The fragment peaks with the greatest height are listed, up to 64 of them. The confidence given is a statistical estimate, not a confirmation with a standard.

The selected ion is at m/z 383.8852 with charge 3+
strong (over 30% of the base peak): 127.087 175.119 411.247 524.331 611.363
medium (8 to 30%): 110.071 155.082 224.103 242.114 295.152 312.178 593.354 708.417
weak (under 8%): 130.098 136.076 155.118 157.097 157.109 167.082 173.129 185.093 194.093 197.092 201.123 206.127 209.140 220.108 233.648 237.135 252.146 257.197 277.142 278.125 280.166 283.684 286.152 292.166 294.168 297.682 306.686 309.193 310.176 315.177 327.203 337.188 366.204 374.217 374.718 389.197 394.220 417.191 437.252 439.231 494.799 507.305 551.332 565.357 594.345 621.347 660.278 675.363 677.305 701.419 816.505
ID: PGSSLPSLHVR 80%; PGSSLPSLVHR 15%
Two adjacent residues could be the other way round.
Precursor neutral mass: 1148.634 Da
Identified fragments (first sequence): 110.07: Imm-H, 127.09: a2, 155.08: b2, 157.10: int. PS-CO, 157.11: y1-H2O, 167.08: int. PS-H2O, 173.13: int. SL-CO, 175.12: y1, 185.09: int. PS, 201.12: int. SL, 206.13: y3 2+, 209.14: int. HV-CO, 224.10: b3-H2O, 237.14: int. HV, 242.11: b3, 394.22: y3-NH3, 411.25: y3, 437.25: int. SLHV, 507.31: y4-NH3, 524.33: y4, 593.35: y5-H2O, 611.36: y5, 708.42: y6

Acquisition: Origin (species): Homo sapiens. Recorded for this sample: material: primary tumor tissue (colon); clinical group: colorectal adenocarcinoma; extract: HLA class I peptides (W6/32 immunoprecipitation). The peptides were not produced by a protease digestion step. The peptides were measured on Orbitrap Ascend.